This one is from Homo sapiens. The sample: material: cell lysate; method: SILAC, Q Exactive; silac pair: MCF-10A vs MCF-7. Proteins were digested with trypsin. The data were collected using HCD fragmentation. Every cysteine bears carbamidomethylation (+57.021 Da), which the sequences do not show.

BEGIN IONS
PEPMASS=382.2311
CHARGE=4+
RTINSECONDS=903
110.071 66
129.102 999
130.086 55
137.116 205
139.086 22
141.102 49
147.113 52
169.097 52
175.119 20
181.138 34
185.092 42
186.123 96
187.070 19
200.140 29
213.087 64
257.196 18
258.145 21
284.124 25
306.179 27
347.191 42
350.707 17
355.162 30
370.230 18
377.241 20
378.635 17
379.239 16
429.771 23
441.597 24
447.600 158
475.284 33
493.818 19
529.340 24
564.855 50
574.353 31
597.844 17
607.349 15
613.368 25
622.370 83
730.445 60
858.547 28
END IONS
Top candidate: GKPDAAKKGVVKAEK (firm, 99%)
Modified residues: none
Chemical formula: C67H120N20O20
Precursor mass error: -2.3 ppm
From protein: High mobility group protein B1 (HMGB1, P09429)
Observed mass: 1524.895 Da
Order not fixed by the main ion series: G1-K2, G9-V10, A13-E14
Peak labels: 129.102 = y1-18 | 130.086 = y1-17 | 147.113 = y1 | 169.097 = b2-17 | 186.123 = b2 | 258.145 = y2-18 | 284.124 = internal PDA | 347.191 = y3 | 355.162 = internal PDAA | 429.771 = y8^2+ | 447.600 = y13^3+ | 475.284 = y4 | 493.818 = y9^2+ | 529.340 = y10^2+ | 564.855 = y11^2+ | 574.353 = y5 | 613.368 = y12-18^2+ | 622.370 = y12^2+ | 730.445 = y7 | 858.547 = y8